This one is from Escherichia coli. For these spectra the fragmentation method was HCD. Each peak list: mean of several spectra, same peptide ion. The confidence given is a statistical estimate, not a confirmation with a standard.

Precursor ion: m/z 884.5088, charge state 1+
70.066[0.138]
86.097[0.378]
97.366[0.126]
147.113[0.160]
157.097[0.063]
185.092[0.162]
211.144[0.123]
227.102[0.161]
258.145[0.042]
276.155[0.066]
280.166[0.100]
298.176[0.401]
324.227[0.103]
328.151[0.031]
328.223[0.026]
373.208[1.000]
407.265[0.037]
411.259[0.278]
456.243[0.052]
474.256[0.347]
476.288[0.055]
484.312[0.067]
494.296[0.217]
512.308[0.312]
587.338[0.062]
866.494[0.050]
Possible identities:
* SPLLTPEK	secure
Mods: none
Molecular formula: C40H69N9O13
Monoisotopic mass: 883.5015 Da
Backbone bonds with an ion: 6 of 7
From protein: Aconitate hydratase B (acnB, P36683)
Residues: 78-85
Order not fixed by the main ion series: S1-P2
Explained peaks: y3+ = 373.21, b3+ = 298.18, immonium L/I = 86.10, y4+ = 474.26, b5+ = 512.31, b4+ = 411.26, b5-H2O+ = 494.30, b2+ = 185.09, int PE = 227.10, y1+ = 147.11, immonium P = 70.07, int PL = 211.14, int PLL = 324.23, a5+ = 484.31, y2+ = 276.16, a2+ = 157.10, y5+ = 587.34, y4-H2O+ = 456.24, precursor-H2O+ = 866.49, y2-H2O+ = 258.15, int TPE = 328.15, int LLT = 328.22